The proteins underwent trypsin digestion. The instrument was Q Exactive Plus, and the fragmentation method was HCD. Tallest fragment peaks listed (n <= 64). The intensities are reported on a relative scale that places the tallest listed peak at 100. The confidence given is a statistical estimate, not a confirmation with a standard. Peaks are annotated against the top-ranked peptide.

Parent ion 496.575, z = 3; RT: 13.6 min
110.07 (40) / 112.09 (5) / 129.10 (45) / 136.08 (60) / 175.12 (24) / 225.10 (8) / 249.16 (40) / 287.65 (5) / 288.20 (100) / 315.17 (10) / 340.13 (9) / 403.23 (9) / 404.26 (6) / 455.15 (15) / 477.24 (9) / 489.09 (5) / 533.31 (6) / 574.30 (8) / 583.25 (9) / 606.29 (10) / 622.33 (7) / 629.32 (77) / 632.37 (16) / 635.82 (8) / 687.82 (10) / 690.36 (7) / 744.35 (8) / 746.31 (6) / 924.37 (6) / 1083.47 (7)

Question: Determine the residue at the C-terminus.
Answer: Arginine, i.e. R.

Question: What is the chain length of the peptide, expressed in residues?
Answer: 12 amino acid residues.

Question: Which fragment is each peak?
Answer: 175.12 = y1+ | 288.20 = y2+ | 403.23 = y3+ | 629.32 = y5+ | 315.17 = y5++ | 744.35 = y6+ | 1083.47 = y9+ | 606.29 = y10++ | 687.82 = y11++ | 249.16 = a2+ | 225.10 = internal SH | 340.13 = internal DSH | 455.15 = internal DSHD | 110.07 = Imm-H | 112.09 = Imm-R-NH3 | 136.08 = Imm-Y

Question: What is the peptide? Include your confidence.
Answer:
1) LYKDSHDPEDLR (99%)

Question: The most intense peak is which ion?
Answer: m/z 288.20 is labelled y2+, which refers to the last 2 residues (LR), charge 1+.